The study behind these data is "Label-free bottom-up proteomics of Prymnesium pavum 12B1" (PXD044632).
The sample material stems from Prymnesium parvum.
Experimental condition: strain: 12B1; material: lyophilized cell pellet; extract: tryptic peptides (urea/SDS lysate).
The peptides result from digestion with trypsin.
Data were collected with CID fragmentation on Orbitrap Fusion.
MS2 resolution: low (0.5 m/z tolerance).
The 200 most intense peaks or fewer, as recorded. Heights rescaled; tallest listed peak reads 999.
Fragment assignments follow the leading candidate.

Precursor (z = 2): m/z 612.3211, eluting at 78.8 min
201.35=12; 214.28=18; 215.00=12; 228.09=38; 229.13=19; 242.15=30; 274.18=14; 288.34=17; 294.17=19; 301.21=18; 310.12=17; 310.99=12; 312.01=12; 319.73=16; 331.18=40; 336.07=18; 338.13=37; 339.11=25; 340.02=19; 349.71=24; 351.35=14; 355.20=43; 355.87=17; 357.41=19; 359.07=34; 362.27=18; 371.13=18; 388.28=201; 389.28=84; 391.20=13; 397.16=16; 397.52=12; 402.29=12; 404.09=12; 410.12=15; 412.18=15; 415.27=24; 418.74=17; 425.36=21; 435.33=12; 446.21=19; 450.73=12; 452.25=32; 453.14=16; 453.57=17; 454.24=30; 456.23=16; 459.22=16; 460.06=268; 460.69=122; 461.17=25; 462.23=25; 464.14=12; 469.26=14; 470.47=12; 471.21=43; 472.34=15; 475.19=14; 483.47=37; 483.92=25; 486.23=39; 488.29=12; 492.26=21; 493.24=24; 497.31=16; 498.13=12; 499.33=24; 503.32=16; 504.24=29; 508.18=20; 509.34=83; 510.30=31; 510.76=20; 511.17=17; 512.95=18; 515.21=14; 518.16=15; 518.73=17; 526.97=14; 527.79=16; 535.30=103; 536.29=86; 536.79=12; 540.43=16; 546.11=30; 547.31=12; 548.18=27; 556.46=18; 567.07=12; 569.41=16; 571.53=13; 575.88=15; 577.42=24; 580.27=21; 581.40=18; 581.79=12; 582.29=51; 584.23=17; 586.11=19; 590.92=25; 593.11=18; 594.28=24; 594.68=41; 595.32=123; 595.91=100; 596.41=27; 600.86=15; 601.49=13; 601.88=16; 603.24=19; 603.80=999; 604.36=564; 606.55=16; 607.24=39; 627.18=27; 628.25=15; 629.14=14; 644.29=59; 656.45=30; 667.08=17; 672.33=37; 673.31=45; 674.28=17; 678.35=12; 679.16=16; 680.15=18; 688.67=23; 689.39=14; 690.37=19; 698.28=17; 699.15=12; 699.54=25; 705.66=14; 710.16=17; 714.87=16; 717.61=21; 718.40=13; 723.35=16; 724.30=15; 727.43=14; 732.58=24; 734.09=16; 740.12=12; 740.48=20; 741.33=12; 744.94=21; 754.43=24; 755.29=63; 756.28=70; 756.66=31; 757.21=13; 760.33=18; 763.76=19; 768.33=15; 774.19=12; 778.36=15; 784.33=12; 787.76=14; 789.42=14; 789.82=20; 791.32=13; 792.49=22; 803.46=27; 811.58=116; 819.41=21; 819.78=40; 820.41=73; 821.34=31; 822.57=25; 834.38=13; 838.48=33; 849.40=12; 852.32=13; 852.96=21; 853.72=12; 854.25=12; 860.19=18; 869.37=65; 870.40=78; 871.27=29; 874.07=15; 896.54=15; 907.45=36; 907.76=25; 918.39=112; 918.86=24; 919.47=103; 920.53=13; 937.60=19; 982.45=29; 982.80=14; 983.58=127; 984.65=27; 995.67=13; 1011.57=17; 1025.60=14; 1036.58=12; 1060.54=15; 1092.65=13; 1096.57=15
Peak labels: y3 331.18; y4 388.28; y5 535.30; y7 755.29; y8 869.37; y9 982.45; b2 242.15; b3 355.20; b3-NH3 338.13; b4-NH3 452.25; b5-H2O 508.18; b5-NH3 509.34; b6-NH3 672.33; b7-NH3 819.41; b5-NH3 13C 510.30
Match: QLLNGYFGPSK, probability 99%
PTMs: none
Molecular formula: C57H86N14O16
Theoretical neutral mass: 1222.6346 Da
Error: -5.7 ppm
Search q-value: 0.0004
Protein: Uricase (AB1Y20_015332, A0AB34K0E8)
Position in protein: 247-257
Organism: Prymnesium parvum
Precursor neutral mass: 1222.628 Da
Residues whose order the peaks leave open: Q1-L2, G5-Y6, P9-K11